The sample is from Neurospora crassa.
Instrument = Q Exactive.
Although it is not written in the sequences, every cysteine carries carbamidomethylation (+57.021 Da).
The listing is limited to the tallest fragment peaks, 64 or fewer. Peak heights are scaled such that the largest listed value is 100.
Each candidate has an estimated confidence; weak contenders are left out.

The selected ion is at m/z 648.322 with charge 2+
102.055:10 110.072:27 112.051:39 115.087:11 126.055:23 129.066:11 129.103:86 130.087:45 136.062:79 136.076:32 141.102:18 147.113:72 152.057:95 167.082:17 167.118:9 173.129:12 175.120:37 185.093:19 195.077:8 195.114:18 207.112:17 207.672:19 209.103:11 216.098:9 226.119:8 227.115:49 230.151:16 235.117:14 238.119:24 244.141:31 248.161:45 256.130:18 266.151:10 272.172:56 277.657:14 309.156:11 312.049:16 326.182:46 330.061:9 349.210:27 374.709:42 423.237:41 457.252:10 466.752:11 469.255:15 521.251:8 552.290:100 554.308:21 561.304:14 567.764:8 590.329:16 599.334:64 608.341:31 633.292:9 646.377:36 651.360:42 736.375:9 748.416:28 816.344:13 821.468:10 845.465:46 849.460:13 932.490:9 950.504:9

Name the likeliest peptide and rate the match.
{"SRPQT(+79.97)PSLTTK": "almost certain"}

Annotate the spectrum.
- 129.103: y1-H2O
- 130.087: y1-NH3
- 147.113: y1
- 227.115: b2-NH3
- 230.151: y2-H2O
- 244.141: b2
- 248.161: y2
- 349.210: y3
- 469.255: b4
- 552.290: b5-H3PO4
- 599.334: precursor-H3PO4(2+)
- 646.377: y6
- 736.375: b7-H3PO4
- 816.344: b7-H2O
- 849.460: b8-H3PO4
- 950.504: b9-H3PO4

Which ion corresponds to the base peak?
The peak at m/z 552.290 belongs to b5-H3PO4, i.e. the first 5 residues (SRPQT), charge 1+ after loss of phosphoric acid.

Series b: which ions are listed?
b2 and b4.

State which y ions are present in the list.
y1, y2, y3 and y6.